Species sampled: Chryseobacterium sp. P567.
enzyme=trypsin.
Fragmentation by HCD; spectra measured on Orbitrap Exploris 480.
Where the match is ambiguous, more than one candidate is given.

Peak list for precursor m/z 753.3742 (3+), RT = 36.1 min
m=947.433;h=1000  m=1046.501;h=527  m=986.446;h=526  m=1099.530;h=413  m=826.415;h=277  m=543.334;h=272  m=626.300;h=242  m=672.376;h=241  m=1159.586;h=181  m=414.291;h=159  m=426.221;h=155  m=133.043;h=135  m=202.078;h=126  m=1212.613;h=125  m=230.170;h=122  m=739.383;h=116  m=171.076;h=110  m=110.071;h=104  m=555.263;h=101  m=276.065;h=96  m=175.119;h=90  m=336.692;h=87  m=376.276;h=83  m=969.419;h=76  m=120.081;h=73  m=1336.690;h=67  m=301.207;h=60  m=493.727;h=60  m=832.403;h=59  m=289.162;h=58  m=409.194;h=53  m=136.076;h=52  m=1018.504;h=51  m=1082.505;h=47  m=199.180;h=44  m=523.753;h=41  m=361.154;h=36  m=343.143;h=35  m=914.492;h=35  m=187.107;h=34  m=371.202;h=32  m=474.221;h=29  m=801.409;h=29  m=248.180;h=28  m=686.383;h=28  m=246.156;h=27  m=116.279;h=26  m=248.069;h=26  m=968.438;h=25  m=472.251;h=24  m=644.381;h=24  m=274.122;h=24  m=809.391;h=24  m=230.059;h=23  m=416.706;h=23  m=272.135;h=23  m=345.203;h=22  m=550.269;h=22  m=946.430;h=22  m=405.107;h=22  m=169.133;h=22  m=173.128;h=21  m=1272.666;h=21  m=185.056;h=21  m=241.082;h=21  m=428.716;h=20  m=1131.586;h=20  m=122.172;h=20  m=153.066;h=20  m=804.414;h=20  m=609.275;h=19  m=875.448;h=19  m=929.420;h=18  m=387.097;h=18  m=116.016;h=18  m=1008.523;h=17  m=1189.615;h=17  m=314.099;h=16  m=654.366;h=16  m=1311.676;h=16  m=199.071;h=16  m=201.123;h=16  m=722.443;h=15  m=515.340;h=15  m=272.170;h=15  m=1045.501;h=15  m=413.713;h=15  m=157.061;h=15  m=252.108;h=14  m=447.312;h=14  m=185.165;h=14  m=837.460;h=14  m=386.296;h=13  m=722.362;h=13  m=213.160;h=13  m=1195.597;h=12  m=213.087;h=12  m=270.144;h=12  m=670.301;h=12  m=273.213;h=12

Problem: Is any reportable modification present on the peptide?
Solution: Yes. Modification list: a TMT 6/10/11-plex tag on the N-terminus, carbamidomethylation on C5 and carbamidomethylation on C10.

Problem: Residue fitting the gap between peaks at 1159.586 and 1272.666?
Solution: They sit 113.080 apart, and that matches leucine or isoleucine (L/I) (residue mass 113.084).

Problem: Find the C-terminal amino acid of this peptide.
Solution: The residue is arginine (R).

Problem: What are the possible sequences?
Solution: [TMT6plex]-AIEEC[Carbamidomethyl]DVIIC[Carbamidomethyl]SLAEHNR, high

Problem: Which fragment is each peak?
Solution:
947.433  b6
1046.501  b7
986.446  y8
1099.530  y9
826.415  y7
543.334  b3
626.300  y5
672.376  b4
1159.586  b8
414.291  b2
426.221  y3
133.043  imm(C(cam))
1212.613  y10
230.170  whole tag
739.383  y6
110.071  imm(H)
555.263  y4
276.065  internal C[Carbamidomethyl]D
175.119  y1
969.419  y8-NH3
301.207  b1
493.727  y8^2
832.403  b5
289.162  y2
409.194  y3-NH3
1018.504  a7
1082.505  y9-NH3
361.154  internal IC[Carbamidomethyl]S
343.143  internal IC[Carbamidomethyl]S-H2O
248.069  internal C[Carbamidomethyl]S
968.438  y8-H2O
644.381  a4
274.122  internal IC[Carbamidomethyl]
809.391  y7-NH3
230.059  internal C[Carbamidomethyl]S-H2O
272.135  y2-NH3
550.269  y9^2
405.107  internal EC[Carbamidomethyl]D
173.128  internal SL-CO
1272.666  b9
1131.586  a8
804.414  a5
609.275  y5-NH3
929.420  b6-H2O
387.097  internal EC[Carbamidomethyl]D-H2O
654.366  b4-H2O
1311.676  y11
201.123  internal SL
515.340  a3
413.713  y7^2
252.108  internal HN
185.165  internal VI-CO
386.296  a2
722.362  y6-NH3
213.160  internal VI
1195.597  y10-NH3
273.213  a1

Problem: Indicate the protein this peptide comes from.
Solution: NADPH-dependent oxidoreductase (EU348_15320, A0A411DQ36, Chryseobacterium indologenes), residues 64 to 80 (other genes whose proteins hold it: 3).

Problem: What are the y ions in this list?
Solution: y1, y2, y3, y4, y5, y6, y7, y8, y9, y10 and y11.

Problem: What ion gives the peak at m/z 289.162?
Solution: What appears at m/z 289.162 is y2, namely the last 2 residues (NR), charge 1+.